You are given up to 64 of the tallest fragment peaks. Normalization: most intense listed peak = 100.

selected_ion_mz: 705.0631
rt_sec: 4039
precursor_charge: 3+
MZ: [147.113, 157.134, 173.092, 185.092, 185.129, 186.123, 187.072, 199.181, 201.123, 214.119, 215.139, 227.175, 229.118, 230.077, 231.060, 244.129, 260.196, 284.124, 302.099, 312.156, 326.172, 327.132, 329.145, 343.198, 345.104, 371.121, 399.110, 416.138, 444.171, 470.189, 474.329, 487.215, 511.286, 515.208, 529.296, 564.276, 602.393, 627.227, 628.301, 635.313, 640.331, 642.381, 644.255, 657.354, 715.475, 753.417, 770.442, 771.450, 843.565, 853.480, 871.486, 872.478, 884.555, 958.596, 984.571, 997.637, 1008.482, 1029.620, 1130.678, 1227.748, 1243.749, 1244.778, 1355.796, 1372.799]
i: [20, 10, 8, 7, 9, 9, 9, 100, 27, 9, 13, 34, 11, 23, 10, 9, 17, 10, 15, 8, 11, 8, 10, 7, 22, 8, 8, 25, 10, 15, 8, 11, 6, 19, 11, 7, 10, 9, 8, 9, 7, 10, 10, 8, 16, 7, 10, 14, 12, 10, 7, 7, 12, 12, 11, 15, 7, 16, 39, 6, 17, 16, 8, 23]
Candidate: ILADDNVEITADKLQTLIK - 0.99
Explained intensity: 48%
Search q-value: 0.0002
Source protein: Large ribosomal subunit protein P1 (MMYC01_201111, A0A175WEH6)
Position in protein: 14-32
Observed mass: 2112.167 Da
Labelled peaks: y1 at 147.113, y2 at 260.196, y4 at 474.329, y5 at 602.393, y6 at 715.475, y7 at 843.565, y8 at 958.596, y9 at 1029.620, y10 at 1130.678, y11 at 1243.749, y12 at 1372.799, b2 at 227.175, y12-NH3 at 1355.796, a2 at 199.181, int. ADD at 302.099, int. DNV at 329.145, int. LQT at 343.198, int. DDN at 345.104, int. ADDN at 416.138, int. DDNV at 444.171

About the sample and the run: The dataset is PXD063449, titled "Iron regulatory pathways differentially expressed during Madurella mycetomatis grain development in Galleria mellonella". Sample source (organism): Madurella mycetomatis. The protease here was trypsin. Instrument and fragmentation method: Q Exactive, HCD.